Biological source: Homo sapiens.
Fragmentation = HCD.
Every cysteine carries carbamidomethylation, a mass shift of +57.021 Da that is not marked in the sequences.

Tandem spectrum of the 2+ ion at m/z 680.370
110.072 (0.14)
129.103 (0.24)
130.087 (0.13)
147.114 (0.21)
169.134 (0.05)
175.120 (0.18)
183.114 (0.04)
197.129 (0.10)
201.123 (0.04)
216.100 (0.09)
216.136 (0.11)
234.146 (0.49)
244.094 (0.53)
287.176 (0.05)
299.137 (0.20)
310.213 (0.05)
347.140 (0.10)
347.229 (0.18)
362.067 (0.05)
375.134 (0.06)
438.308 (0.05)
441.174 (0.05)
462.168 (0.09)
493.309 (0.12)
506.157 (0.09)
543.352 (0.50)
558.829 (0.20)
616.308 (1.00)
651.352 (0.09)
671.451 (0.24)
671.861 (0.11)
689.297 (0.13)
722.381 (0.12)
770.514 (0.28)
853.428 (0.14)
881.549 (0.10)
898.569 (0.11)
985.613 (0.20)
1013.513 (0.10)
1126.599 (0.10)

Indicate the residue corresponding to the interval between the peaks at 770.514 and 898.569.
Peak-to-peak difference 128.055; matches glutamine (Q), residue mass 128.059.

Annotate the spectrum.
m/z 147.11: y1 +K
m/z 234.15: y2 +S
m/z 347.23: y3 +L
m/z 543.35: y5 +PV
m/z 671.45: y6 +K
m/z 770.51: y7 +V
m/z 898.57: y8 +Q
m/z 985.61: y9 +S
m/z 493.31: y9++
m/z 558.83: y10++ +M
m/z 244.09: b3 +AGD
m/z 375.13: b4 +M
m/z 462.17: b5 +S
m/z 689.30: b7 +QV
m/z 1013.51: b10 +KPV
m/z 1126.60: b11 +L
m/z 129.10: y1-H2O
m/z 130.09: y1-NH3
m/z 216.14: y2-H2O
m/z 881.55: y8-NH3
m/z 216.10: a3
m/z 347.14: a4
m/z 671.86: prec-NH3++
m/z 169.13: int PV-CO
m/z 183.11: int LS-H2O
m/z 197.13: int PV
m/z 201.12: int LS
m/z 310.21: int PVL
m/z 438.31: int KPVL

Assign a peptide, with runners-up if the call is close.
AGDMSQVKPVLSK, 0.99

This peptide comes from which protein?
C-Jun-amino-terminal kinase-interacting protein 3 (MAPK8IP3, Q9UPT6), residues 1308 to 1320.

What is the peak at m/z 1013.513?
At m/z 1013.513: b10, corresponding to the first 10 residues (AGDMSQVKPV), charge 1+.

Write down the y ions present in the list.
y1, y2, y3, y5, y6, y7, y8, y9 and y10.

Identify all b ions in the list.
b3, b4, b5, b7, b10 and b11.